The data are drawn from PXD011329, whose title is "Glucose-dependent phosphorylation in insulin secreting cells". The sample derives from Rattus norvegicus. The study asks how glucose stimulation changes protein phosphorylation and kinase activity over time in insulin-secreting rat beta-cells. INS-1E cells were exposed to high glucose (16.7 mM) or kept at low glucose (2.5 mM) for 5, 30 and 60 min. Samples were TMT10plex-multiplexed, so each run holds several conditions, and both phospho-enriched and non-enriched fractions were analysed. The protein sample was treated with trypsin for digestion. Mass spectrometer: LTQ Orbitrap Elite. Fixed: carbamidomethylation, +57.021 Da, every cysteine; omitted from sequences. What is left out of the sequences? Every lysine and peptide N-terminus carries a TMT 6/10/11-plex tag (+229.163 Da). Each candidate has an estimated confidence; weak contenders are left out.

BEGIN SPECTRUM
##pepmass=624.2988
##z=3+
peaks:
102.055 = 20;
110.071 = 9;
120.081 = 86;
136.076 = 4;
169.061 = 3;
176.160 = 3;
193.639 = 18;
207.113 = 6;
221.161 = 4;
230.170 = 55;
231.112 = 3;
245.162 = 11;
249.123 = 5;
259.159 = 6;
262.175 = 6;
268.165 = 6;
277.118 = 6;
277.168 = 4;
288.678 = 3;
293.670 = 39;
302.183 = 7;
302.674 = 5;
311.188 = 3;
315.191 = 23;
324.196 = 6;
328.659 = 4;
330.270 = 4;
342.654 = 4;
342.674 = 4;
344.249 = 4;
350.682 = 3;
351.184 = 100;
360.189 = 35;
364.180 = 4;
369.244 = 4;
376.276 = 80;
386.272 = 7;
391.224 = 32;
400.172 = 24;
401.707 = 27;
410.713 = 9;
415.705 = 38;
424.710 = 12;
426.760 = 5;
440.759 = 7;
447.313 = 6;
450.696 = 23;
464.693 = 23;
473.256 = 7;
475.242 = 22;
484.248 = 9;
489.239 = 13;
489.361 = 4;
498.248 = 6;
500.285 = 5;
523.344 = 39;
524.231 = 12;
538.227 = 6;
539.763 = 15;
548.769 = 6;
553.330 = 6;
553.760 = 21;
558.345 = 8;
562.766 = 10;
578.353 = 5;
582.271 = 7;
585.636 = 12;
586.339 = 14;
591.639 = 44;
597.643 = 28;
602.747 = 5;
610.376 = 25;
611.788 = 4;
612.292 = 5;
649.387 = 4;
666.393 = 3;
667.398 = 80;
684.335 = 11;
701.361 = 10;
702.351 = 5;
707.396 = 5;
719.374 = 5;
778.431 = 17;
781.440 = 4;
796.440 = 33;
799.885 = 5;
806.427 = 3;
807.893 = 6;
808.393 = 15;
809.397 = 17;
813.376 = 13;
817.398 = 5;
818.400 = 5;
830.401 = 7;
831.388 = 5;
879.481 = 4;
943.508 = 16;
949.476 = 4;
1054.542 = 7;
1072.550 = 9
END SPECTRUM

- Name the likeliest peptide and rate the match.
  RMS(+79.97)DEFEGSFK - confident

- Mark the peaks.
  b4-98^2: 351.184
Imm-F: 120.081
y1: 376.276
y4: 667.398
tag ion: 230.170
p-98^3: 591.639
y2: 523.344
b3-98^2: 293.670
b5-98^2: 415.705
y5: 796.440
y3: 610.376
b4^2: 400.172
b5^2: 464.693
b7-98^2: 553.760
Imm-E: 102.055
b1^2: 193.639
y5-18: 778.431
y6: 943.508
b6-98^2: 489.239
b4-98: 701.361
y7: 1072.550
b5-98: 830.401
b8-98^2: 582.271
b1: 386.272
y7-18: 1054.542
b6^2: 538.227
int EF: 277.118
b2^2: 259.159
y2^2: 262.175
int EF-28: 249.123
b2-17: 500.285
b7^2: 602.747
y4-18: 649.387

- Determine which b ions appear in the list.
  b1, b2, b4, b5, b6 and b7.

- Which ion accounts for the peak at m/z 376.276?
  The annotation at m/z 376.276 is y1, which stands for the last residue (K), charge 1+.

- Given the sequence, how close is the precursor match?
  We calculate m/z 624.2985, so the error is +0.4 ppm.

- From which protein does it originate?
  Bcl2-associated agonist of cell death (Bad, O35147), residues 154 to 164.